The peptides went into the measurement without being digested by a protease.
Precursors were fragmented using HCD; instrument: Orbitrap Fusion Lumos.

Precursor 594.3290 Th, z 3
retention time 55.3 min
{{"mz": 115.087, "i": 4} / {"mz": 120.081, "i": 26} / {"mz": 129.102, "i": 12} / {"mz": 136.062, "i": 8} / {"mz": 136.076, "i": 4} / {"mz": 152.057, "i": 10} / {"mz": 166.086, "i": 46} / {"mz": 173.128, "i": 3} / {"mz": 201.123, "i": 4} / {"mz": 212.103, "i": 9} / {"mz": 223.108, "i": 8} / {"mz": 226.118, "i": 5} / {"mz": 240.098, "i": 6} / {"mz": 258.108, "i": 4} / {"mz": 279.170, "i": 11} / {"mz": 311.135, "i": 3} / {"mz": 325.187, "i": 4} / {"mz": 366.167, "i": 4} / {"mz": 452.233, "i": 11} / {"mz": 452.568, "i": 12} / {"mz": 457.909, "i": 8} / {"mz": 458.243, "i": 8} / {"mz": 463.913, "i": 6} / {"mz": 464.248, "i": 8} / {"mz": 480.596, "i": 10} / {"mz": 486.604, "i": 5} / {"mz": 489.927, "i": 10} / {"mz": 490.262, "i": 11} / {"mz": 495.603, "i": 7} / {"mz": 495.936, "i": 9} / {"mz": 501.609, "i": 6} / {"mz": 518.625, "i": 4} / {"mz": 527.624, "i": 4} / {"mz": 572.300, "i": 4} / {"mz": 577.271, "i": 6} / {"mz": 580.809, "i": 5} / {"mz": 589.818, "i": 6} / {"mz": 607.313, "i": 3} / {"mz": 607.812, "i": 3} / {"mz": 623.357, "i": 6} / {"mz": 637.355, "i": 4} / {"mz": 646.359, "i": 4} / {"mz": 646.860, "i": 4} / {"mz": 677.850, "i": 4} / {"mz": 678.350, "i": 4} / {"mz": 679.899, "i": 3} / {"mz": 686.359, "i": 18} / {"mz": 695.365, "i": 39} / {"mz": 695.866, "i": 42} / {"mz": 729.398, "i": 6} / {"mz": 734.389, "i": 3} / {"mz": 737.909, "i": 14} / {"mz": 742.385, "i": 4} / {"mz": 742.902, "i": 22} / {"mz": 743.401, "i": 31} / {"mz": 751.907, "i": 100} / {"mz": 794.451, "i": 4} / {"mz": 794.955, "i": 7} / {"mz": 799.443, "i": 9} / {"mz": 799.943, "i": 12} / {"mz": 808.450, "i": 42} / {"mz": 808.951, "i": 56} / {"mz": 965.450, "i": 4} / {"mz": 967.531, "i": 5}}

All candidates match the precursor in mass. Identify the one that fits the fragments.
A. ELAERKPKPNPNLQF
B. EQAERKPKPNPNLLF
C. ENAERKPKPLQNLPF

Answer: B

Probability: 99%
Ion assignments:
| m/z | ion |
|---|---|
| 120.08 | immonium F |
| 166.09 | y1 |
| 212.10 | internal PN |
| 240.10 | b2-H2O |
| 258.11 | b2 |
| 279.17 | y2 |
| 311.14 | b3-H2O |
| 325.19 | internal PNL |
| 580.81 | b10-H2O^2 |
| 589.82 | b10^2 |
| 686.36 | b12-H2O^2 |
| 695.37 | b12^2 |
| 695.87 | b12^2 M+1 |
| 742.39 | b6 |
| 742.90 | b13-H2O^2 |
| 743.40 | b13-NH3^2 |
| 751.91 | b13^2 |
| 799.44 | b14-H2O^2 |
| 799.94 | b14-NH3^2 |
| 808.45 | b14^2 |
| 808.95 | b14^2 M+1 |
| 967.53 | b8 |